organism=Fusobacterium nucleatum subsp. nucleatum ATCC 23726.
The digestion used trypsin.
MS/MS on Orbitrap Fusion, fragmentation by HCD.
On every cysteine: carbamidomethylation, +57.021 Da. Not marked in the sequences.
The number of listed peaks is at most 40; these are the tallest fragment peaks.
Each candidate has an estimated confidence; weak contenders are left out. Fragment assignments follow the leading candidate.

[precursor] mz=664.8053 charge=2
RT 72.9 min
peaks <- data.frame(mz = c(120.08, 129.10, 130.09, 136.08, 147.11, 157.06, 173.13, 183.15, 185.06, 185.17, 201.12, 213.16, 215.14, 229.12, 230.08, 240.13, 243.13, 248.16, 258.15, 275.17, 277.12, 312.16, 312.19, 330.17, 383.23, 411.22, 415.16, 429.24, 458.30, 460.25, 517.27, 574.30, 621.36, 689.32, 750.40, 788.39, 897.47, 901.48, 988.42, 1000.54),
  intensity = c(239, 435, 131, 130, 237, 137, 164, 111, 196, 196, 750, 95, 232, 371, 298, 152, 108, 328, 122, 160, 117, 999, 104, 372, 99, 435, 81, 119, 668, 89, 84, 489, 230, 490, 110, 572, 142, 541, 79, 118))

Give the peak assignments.
120.08 is F immonium, 129.10 is y1-H2O, 130.09 is y1-NH3, 136.08 is Y immonium, 147.11 is y1, 248.16 is y2, 312.19 is internal PIT, 458.30 is y4, 621.36 is y5, 750.40 is y6, 897.47 is y7

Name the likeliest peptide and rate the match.
DDSNFEYPITK (confidence 0.99)
Another precursor seems to contribute: DLTVIVDGGGQQK (2+, m/z 665.35): 229.12 is b2, 275.17 is y2, 330.17 is b3, 429.24 is b4, 460.25 is y4, 517.27 is y5, 574.30 is y6, 689.32 is y7, 788.39 is y8, 901.48 is y9, 1000.54 is y10